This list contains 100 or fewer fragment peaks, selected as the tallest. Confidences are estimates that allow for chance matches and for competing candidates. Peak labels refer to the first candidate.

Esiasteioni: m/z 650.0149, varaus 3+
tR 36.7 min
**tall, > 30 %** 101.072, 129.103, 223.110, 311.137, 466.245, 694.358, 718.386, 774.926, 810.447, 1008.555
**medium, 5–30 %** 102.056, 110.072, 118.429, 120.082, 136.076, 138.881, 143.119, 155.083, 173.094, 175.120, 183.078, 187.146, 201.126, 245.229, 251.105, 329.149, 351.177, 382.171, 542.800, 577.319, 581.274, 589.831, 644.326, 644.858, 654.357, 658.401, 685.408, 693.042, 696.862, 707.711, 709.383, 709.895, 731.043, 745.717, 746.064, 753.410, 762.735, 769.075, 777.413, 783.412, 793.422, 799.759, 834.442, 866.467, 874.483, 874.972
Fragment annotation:
718.39,y13^2
810.45,y15^2
311.14,b3-H2O
101.07,imm Q
774.93,y14^2
1008.56,y9
466.25,y4
694.36,y6
793.42,y7
589.83,y11^2
136.08,imm Y
382.17,b4-H2O
175.12,y1
874.48,y16^2
709.38,y13-H2O^2
329.15,b3
183.08,b2-H2O
581.27,y5
102.06,a1
777.41,b15^2
173.09,a2
644.86,y12-H2O^2
Peptide matches:
1. EAQAIEQAVSKVLDAGYR (very high)
Elemental formula: C84H138N24O29
Theoretical neutral mass: 1947.0062 Da
Precursor mass error: +8.6 ppm
Matched intensity: 49%
Bond coverage: 12 of 17
Source protein: 3-isopropylmalate dehydrogenase (leuB, A0A8S0W8A3)
Location: 310-327
Residues the ladder does not order: E1-A2, E6-Q7, A8-V9, S10-K11, G16-Y17

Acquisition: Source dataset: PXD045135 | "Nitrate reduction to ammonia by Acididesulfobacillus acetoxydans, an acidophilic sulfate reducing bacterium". The analysed material came from Acididesulfobacillus acetoxydans. Experimental condition: strain: DSM 29876; material: cells; medium: anoxic basal medium with glycerol and yeast extract; time: mid-exponential phase; treatment: sulfate as electron acceptor (20 mM sulfate). enzyme=trypsin. Peptides were fragmented with HCD and the spectra were recorded on Orbitrap Exploris 480.